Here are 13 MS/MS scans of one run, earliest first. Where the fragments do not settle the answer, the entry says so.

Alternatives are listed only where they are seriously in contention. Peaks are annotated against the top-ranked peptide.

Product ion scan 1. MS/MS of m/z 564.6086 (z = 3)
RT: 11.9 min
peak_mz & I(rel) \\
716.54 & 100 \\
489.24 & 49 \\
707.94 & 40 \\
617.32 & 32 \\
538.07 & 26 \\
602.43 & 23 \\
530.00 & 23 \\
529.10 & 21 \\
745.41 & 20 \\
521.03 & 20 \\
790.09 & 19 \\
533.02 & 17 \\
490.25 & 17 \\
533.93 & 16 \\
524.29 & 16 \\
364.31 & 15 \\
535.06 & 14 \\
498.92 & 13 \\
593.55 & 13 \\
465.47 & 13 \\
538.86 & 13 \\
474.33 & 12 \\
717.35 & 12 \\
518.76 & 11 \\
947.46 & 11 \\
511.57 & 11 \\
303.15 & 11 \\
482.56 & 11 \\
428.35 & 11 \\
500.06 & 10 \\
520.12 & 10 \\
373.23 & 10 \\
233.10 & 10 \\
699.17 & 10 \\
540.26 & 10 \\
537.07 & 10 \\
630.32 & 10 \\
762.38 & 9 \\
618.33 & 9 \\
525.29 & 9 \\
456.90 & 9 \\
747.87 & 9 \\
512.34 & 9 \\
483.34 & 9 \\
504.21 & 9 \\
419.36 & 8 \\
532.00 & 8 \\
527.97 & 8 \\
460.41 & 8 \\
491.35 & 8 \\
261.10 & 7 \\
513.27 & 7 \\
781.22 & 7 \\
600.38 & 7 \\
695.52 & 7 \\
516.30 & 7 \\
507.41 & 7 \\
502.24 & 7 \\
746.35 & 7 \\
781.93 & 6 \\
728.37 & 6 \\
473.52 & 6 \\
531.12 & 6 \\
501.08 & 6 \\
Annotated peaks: 303.15 = y2; 489.24 = y4; 617.32 = y5; 745.41 = y6; 716.54 = y12++; 790.09 = y13++; 261.10 = b2; 504.21 = b4; 762.38 = b6; 947.46 = b8; 474.33 = b8++; 602.43 = b10++; 695.52 = b12++; 600.38 = y5-NH3; 728.37 = y6-NH3; 233.10 = a2; 490.25 = y4 isotope; 618.33 = y5 isotope; 746.35 = y6 isotope
Best match: LFSREEGQQQGEQR (prob. 99%)
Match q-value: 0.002 | Neutral mass: 1690.804 Da

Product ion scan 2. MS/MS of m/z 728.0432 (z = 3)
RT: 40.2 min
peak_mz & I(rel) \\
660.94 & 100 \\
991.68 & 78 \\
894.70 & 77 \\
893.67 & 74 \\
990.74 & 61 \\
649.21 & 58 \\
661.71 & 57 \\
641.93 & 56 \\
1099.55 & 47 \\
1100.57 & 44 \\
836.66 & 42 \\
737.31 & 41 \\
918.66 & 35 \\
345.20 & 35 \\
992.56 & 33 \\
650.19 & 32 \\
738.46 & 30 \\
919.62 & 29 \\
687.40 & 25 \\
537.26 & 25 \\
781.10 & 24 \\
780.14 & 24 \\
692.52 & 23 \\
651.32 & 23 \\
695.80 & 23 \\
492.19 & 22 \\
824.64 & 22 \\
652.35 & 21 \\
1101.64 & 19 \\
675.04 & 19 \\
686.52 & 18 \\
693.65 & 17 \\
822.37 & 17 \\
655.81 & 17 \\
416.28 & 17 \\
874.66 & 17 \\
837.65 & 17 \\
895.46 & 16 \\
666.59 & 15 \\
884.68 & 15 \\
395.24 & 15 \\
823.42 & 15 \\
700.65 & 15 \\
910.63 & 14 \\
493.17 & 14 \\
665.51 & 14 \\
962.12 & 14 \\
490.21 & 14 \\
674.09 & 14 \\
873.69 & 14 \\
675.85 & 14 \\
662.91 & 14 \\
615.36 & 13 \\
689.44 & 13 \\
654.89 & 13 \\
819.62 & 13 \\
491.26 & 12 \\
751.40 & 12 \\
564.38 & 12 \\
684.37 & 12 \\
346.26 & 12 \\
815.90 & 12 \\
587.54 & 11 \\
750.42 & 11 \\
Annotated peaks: 345.20 = y3; 416.28 = y4; 780.14 = y14++; 836.66 = y15++; 893.67 = y16++; 962.12 = y17++; 641.93 = y17+++; 990.74 = y18++; 660.94 = y18+++; 395.24 = b4; 737.31 = b7; 674.09 = b12++; 918.66 = b17++; 492.19 = b5-NH3
Best match: TVGHNIDLRPNETMSVAPTK at M+2 (prob. 95%)
Neutral mass: 2181.108 Da (M+2 peak)

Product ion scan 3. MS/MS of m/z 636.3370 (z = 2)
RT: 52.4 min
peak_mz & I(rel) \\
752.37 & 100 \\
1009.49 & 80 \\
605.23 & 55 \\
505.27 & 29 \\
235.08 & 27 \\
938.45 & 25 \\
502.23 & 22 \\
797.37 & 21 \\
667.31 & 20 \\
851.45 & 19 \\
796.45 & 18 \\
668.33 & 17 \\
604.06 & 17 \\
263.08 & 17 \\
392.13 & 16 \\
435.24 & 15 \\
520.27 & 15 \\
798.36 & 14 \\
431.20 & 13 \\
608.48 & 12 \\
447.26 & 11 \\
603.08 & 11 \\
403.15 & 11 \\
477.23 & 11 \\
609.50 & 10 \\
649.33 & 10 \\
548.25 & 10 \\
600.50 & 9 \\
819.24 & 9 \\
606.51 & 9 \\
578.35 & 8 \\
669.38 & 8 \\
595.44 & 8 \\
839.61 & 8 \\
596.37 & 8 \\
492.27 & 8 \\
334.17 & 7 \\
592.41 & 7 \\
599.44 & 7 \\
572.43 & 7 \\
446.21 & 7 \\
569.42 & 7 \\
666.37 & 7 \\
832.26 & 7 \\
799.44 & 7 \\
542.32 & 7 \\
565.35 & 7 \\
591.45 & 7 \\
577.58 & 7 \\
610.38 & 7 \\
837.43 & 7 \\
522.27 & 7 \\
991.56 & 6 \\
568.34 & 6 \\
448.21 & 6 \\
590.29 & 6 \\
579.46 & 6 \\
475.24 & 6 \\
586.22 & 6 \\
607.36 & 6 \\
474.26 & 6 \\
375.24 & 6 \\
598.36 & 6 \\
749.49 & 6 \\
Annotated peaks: 435.24 = y5; 548.25 = y6; 605.23 = y7; 752.37 = y8; 851.45 = y9; 938.45 = y10; 1009.49 = y11; 505.27 = y11++; 263.08 = b2; 334.17 = b3; 520.27 = b5; 667.31 = b6; 837.43 = b8; 991.56 = y11-H2O; 403.15 = b4-H2O; 502.23 = b5-H2O; 649.33 = b6-H2O; 235.08 = a2; 492.27 = a5
Best match: YVASVFGLSGSGK (prob. 99%)
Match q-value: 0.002 | Neutral mass: 1270.659 Da

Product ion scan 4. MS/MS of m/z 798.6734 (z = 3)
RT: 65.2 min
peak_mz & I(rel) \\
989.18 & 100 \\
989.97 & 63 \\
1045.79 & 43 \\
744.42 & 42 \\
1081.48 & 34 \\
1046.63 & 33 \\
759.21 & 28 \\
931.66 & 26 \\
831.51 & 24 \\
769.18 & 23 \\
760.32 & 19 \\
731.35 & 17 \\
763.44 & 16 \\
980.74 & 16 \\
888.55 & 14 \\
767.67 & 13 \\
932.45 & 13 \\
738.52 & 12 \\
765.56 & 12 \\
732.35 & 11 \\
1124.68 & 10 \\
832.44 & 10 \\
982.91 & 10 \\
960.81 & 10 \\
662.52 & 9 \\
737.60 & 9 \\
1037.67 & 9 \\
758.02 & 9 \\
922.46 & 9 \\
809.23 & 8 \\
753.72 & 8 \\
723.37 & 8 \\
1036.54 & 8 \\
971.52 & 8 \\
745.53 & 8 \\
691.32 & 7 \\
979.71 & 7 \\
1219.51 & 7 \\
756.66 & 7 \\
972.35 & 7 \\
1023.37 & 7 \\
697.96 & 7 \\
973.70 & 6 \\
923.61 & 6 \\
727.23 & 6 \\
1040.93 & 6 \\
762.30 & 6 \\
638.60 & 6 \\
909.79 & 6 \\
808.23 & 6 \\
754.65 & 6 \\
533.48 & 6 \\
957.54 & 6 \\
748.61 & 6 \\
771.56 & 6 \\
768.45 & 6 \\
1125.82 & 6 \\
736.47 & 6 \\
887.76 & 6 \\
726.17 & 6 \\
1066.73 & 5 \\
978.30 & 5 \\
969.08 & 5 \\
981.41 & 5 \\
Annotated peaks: 731.35 = b8; 931.66 = b10; 1037.67 = y18-H2O++
Best match: SGSAIDSISLHWDTYPSHCNTC (prob. 55%)
Neutral mass: 2392.998 Da

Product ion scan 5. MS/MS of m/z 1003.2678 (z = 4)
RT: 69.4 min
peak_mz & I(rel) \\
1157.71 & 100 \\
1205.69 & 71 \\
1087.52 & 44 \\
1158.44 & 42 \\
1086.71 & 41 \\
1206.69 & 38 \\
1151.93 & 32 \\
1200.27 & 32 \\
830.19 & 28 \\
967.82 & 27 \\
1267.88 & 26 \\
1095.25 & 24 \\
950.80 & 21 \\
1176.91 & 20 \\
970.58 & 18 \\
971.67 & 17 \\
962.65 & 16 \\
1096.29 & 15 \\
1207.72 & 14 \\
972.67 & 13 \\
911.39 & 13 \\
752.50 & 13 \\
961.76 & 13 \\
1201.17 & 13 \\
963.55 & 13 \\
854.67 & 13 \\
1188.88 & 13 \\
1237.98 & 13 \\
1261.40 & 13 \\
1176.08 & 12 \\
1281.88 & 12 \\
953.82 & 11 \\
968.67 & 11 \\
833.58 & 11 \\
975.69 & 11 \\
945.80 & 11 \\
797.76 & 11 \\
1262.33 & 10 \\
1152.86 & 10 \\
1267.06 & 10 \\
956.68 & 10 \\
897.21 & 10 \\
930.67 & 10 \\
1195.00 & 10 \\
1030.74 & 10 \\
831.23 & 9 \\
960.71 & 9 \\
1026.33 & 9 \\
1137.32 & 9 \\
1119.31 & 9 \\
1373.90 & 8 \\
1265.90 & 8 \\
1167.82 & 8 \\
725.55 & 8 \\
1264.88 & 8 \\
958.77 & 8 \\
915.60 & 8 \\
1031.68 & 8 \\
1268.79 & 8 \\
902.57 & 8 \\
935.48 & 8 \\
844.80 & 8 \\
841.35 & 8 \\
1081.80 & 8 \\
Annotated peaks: 833.58 = y8; 1205.69 = y11; 830.19 = y15++; 1030.74 = y18++; 1095.25 = y19++; 1151.93 = y20++; 1086.71 = y29+++; 1157.71 = y31+++; 1200.27 = y32+++; 752.50 = b7; 1264.88 = b11; 854.67 = b16++; 975.69 = b18++; 1026.33 = b19++; 1119.31 = b20++; 1176.08 = b21++; 1281.88 = b23++; 1206.69 = y11 isotope
Best match: LNALKPDNRIESEGGLIETWNPNNKPFQC(+57.02)AGVALSR at M+1 (prob. 75%)
Neutral mass: 4009.042 Da (M+1 peak)

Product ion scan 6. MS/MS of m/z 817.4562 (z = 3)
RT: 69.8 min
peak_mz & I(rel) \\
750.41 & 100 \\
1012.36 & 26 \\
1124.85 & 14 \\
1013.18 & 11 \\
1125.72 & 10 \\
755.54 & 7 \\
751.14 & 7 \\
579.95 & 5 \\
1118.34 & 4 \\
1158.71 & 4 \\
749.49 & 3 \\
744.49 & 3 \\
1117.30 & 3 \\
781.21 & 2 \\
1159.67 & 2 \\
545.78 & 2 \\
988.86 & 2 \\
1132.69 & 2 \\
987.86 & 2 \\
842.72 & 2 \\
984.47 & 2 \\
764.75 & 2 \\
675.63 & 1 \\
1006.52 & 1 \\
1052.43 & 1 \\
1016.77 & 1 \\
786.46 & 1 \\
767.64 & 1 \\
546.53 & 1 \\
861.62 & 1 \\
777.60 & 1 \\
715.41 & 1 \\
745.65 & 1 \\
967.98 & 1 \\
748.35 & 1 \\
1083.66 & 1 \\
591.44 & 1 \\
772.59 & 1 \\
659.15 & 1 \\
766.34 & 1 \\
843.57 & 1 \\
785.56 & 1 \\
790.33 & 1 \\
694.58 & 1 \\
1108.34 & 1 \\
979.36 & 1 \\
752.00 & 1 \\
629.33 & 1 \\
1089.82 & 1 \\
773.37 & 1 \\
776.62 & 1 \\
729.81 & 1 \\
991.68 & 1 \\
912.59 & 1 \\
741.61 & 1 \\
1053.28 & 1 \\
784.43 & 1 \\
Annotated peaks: 1158.71 = y11; 579.95 = y11++; 1012.36 = y20++; 1124.85 = y22++; 750.41 = y15++ or y22+++; 1159.67 = y11 isotope
Best match: AEPQPLEAIGGKVPVTINATFPAK at M+2 (prob. 85%)
Neutral mass: 2449.347 Da (M+2 peak)

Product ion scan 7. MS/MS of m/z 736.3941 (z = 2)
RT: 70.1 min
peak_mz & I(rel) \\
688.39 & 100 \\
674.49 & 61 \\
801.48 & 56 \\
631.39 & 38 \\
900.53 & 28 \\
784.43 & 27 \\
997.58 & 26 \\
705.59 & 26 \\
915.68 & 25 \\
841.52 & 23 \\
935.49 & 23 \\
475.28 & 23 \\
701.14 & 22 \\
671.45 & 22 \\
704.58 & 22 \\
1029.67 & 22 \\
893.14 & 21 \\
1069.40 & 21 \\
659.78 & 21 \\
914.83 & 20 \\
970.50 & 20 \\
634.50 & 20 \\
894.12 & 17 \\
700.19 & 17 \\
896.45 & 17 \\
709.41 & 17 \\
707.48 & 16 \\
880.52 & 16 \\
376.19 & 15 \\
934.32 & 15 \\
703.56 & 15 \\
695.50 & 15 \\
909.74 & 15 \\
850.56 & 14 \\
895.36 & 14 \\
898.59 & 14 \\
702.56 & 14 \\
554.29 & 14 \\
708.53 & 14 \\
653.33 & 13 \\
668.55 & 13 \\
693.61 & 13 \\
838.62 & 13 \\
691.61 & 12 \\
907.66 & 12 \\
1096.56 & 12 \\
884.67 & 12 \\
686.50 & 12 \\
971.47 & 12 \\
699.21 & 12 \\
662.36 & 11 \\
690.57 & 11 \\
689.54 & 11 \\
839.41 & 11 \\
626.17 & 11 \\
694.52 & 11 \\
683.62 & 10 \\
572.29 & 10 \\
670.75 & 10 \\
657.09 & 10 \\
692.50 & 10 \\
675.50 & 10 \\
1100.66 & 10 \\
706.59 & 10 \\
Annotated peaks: 376.19 = y4; 475.28 = y5; 631.39 = y7; 688.39 = y8; 801.48 = y9; 900.53 = y10; 1029.67 = y11; 1100.66 = y12; 572.29 = b5; 671.45 = b6; 784.43 = b7; 841.52 = b8; 997.58 = b10; 1096.56 = b11; 554.29 = b5-H2O; 653.33 = b6-H2O; 880.52 = b9-H2O; 689.54 = y8 isotope
Best match: EELAEVLGGVVGGSR (prob. 99%)
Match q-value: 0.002 | Neutral mass: 1470.774 Da

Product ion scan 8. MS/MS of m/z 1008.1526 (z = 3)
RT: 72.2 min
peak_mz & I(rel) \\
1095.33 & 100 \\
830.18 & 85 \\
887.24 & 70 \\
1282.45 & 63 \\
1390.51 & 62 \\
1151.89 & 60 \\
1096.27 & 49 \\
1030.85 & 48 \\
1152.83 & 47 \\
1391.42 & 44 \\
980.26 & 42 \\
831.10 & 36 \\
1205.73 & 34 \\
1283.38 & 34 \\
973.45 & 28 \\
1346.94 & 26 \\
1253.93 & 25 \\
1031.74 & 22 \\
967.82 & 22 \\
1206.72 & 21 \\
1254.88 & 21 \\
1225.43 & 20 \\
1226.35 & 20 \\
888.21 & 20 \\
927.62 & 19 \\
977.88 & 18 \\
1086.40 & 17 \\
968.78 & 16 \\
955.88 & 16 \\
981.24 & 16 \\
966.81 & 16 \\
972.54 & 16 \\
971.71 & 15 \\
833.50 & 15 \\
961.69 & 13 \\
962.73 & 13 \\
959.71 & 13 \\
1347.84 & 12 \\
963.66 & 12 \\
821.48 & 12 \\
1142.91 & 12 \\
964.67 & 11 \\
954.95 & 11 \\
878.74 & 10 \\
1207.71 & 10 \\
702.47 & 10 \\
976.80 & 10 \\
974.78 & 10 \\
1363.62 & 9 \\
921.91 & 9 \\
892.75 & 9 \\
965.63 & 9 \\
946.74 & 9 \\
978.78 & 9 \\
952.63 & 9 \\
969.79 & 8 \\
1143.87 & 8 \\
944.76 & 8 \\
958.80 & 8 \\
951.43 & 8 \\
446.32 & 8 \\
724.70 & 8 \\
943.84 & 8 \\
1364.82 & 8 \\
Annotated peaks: 446.32 = y4; 1205.73 = y11; 830.18 = y15++; 887.24 = y16++; 980.26 = y17++; 1030.85 = y18++; 1151.89 = y20++; 1282.45 = y23++; 1390.51 = y25++; 927.62 = y25+++; 1363.62 = b12; 833.50 = y8 or b8; 1095.33 = y19++ or b19++; 1206.72 = y11 isotope; 1364.82 = b12 isotope
Best match: IESEGGFIETWNPNN(+0.98)KPFQC(+57.02)AGVALSR (prob. 35%); alternatively IESEGGFIETWNPN(+0.98)NKPFQC(+57.02)AGVALSR (prob. 30%); alternatively IESEGGFIETWN(+0.98)PNNKPFQC(+57.02)AGVALSR (prob. 20%); alternatively IESEGGFIETWNPNNKPFQ(+0.98)C(+57.02)AGVALSR (prob. 5%)
Same sequence; the site is what is uncertain.
Neutral mass: 3021.436 Da

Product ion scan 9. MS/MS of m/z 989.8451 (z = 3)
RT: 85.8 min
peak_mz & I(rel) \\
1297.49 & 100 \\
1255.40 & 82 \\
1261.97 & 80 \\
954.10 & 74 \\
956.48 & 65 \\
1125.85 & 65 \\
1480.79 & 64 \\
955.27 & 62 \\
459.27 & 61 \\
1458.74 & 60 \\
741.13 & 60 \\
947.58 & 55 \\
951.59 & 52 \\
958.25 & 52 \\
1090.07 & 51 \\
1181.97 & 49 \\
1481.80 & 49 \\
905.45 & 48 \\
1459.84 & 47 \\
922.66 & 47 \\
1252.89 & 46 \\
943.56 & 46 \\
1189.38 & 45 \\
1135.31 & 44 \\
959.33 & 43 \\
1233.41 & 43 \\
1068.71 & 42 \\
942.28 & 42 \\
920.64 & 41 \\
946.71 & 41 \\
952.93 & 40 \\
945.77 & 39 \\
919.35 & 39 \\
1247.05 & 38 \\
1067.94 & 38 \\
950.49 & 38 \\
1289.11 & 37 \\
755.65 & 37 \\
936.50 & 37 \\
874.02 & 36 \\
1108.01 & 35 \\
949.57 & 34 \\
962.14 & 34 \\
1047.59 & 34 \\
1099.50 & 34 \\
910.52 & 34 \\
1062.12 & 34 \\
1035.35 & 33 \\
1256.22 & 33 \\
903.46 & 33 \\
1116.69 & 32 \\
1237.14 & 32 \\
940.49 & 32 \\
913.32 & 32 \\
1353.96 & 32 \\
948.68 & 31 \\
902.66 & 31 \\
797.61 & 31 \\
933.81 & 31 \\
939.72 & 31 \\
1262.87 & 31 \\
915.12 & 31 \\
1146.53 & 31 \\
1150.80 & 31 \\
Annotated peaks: 459.27 = y5; 1480.79 = y14; 741.13 = y14++; 797.61 = y15++; 905.45 = y17++; 1125.85 = y21++; 1233.41 = y23++; 1261.97 = y24++; 1297.49 = y25++; 1353.96 = y26++; 947.58 = b9; 950.49 = b18++; 1181.97 = b22++; 1255.40 = b23++; 948.68 = b9 isotope; 1481.80 = y14 isotope
Best match: NFLAGSKDNVISQIPSQVQELAFPGSAK and a sodium ion in place of a proton (+21.982 Da), position not fixed by the fragments (prob. 90%)
Neutral mass: 2966.513 Da

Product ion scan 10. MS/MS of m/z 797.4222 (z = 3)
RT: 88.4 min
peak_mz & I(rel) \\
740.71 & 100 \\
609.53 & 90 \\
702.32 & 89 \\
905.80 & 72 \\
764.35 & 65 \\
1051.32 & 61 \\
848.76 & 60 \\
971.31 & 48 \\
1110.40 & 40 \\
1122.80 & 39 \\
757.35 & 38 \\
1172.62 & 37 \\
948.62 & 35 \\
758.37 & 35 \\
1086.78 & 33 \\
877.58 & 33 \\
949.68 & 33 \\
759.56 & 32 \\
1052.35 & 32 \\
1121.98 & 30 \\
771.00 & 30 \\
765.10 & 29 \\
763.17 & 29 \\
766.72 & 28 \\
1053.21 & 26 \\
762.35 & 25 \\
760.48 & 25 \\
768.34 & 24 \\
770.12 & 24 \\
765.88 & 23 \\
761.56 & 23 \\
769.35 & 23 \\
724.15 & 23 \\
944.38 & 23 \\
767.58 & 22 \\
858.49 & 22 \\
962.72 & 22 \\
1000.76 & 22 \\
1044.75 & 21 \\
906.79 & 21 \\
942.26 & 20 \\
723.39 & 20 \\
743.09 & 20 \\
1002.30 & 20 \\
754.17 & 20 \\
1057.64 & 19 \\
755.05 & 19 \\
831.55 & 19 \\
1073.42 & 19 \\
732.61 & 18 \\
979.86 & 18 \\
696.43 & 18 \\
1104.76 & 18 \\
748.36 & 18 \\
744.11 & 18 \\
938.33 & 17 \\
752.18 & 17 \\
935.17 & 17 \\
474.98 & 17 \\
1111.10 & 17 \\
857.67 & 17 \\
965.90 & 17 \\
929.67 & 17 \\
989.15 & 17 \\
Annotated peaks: 877.58 = y8; 948.62 = y9; 474.98 = y9++; 1104.76 = y11; 609.53 = y12++; 723.39 = y14++; 848.76 = y16++; 905.80 = y17++; 971.31 = y18++; 702.32 = y19+++; 1110.40 = y20++; 740.71 = y20+++; 764.35 = y21+++; 831.55 = b7; 944.38 = b8; 1057.64 = b9; 1172.62 = b10; 757.35 = b14++; 1051.32 = b19++; 1086.78 = b20++; 1121.98 = b21++
Best match: VADYMNHLIDIGVAGFRLDAAK at M+1 (prob. 98%)
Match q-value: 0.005 | Neutral mass: 2389.245 Da (M+1 peak)

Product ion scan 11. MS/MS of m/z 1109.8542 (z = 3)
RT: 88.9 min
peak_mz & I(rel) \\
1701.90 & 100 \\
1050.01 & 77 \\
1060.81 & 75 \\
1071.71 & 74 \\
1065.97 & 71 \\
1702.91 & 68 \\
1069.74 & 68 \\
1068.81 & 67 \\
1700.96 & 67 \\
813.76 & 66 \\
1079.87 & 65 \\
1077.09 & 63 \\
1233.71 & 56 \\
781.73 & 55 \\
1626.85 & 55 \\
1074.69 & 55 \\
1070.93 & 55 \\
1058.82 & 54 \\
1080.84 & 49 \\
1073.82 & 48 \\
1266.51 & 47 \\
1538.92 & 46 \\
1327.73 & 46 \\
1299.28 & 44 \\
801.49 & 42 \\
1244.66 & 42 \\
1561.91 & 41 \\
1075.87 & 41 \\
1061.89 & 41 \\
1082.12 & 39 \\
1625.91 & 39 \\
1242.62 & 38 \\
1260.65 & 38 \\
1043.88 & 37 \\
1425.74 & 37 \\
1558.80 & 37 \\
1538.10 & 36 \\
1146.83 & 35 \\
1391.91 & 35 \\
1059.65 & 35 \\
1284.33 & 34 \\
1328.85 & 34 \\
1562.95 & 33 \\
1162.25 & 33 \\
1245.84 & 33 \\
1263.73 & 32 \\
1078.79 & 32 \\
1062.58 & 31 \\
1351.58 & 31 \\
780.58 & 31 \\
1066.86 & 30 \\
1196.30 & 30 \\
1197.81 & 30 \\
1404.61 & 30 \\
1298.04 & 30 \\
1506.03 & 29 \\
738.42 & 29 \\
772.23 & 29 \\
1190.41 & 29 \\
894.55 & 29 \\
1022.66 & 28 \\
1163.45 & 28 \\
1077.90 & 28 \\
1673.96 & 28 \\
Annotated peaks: 1074.69 = y9; 1260.65 = y11; 1391.91 = y12; 1625.91 = y14; 813.76 = y14++; 1068.81 = y18++; 1190.41 = y20++; 1263.73 = y21++; 801.49 = b7; 1425.74 = b12; 1538.92 = b13; 1701.90 = b14; 1266.51 = b21++; 1506.03 = b25++; 894.55 = y8-NH3; 1673.96 = a14; 1075.87 = y9 isotope; 1702.91 = b14 isotope
Best match: DRDIAMVFQN(+0.98)YALYPHMSVYDNM(+15.99)AFGLK at M+1 (prob. 35%); alternatively DRDIAMVFQ(+0.98)NYALYPHMSVYDNM(+15.99)AFGLK at M+1 (prob. 10%)
Neutral mass: 3326.541 Da (M+1 peak)

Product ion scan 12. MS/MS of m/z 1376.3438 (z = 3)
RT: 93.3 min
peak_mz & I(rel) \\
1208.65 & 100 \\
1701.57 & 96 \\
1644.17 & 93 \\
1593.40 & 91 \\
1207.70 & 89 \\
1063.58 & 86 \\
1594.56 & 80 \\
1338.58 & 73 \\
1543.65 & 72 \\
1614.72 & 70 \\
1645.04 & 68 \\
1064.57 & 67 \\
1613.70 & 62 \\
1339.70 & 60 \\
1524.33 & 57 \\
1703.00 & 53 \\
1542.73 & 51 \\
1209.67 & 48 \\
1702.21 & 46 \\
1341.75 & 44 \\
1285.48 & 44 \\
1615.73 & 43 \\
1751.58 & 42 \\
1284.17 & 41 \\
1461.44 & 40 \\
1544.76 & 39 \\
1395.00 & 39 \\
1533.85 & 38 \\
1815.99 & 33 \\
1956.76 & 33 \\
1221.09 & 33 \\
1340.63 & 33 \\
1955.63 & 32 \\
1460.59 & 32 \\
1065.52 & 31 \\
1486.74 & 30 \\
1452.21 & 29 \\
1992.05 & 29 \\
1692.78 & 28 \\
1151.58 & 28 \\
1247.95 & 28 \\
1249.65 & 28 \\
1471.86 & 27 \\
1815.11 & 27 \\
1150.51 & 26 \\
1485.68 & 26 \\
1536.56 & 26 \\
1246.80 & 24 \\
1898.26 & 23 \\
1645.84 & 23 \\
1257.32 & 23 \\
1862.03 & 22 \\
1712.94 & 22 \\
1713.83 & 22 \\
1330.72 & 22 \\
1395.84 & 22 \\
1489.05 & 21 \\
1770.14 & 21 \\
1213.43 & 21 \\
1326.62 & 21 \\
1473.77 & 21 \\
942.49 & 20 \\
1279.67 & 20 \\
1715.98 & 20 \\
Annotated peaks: 1151.58 = y10; 1208.65 = y11; 1486.74 = y13; 1543.65 = y14; 1614.72 = y15; 1221.09 = y22++; 1473.77 = y26++; 1815.11 = b16; 1207.70 = b21++; 1257.32 = b22++; 1395.00 = b25++; 1460.59 = b26++; 1489.05 = b27++; 1898.26 = b34++; 1955.63 = b35++; 1209.67 = y11 isotope; 1544.76 = y14 isotope; 1615.73 = y15 isotope; 1815.99 = b16 isotope
Best match: DGVIQQVDTPQNLYDKPQNLFVAGFMGSPQMN(+0.98)FLDAK (prob. 25%); alternatively DGVIQQVDTPQNLYDKPQN(+0.98)LFVAGFMGSPQMNFLDAK (prob. 15%); alternatively DGVIQQVDTPQNLYDKPQNLFVAGFMGSPQ(+0.98)MNFLDAK (prob. 15%); alternatively DGVIQQVDTPQNLYDKPQ(+0.98)NLFVAGFMGSPQMNFLDAK (prob. 10%)
Same sequence; the site is what is uncertain.
Neutral mass: 4126.010 Da

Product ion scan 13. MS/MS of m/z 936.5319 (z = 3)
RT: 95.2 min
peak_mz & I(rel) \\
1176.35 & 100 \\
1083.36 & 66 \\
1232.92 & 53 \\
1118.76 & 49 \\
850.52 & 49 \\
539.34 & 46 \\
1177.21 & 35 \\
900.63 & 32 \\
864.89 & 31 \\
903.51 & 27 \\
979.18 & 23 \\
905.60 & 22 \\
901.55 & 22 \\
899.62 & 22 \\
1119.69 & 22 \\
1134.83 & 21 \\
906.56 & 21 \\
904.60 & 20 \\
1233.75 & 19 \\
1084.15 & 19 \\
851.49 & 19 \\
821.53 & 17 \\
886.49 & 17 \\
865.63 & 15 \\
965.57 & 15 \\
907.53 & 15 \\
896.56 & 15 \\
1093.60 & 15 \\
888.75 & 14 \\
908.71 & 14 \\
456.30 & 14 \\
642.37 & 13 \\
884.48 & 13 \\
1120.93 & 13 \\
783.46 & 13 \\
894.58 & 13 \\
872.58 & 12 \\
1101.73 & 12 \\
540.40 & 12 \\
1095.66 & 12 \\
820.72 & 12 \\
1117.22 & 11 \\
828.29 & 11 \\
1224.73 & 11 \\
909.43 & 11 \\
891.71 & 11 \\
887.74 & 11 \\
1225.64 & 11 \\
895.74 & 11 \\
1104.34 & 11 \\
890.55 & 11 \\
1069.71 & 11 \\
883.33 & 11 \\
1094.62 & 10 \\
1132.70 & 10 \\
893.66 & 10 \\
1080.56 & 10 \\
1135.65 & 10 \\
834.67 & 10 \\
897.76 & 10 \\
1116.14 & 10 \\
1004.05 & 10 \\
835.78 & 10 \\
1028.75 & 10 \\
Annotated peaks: 539.34 = y5; 850.52 = y8; 965.57 = y9; 1093.60 = y10; 1224.73 = y11; 1083.36 = y19++; 1118.76 = y20++; 1176.35 = y21++; 1232.92 = y22++; 864.89 = y23+++; 456.30 = b4; 979.18 = b17++; 1134.83 = b20++; 642.37 = b6 or b12++; 540.40 = y5 isotope; 851.49 = y8 isotope; 1094.62 = y10 isotope; 1225.64 = y11 isotope
Best match: VDKIDAPVNAIFWIMKDPTIPPVVK at M+1 (prob. 90%)
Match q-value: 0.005 | Neutral mass: 2806.574 Da (M+1 peak)

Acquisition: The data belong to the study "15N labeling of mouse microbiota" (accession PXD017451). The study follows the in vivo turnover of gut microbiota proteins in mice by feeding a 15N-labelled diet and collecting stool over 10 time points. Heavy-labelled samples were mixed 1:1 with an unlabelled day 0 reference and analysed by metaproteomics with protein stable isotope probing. Proteolysis: trypsin. The instrument was LTQ Orbitrap Elite, and the fragmentation method was CID. Fragment m/z values are accurate only to about 0.5.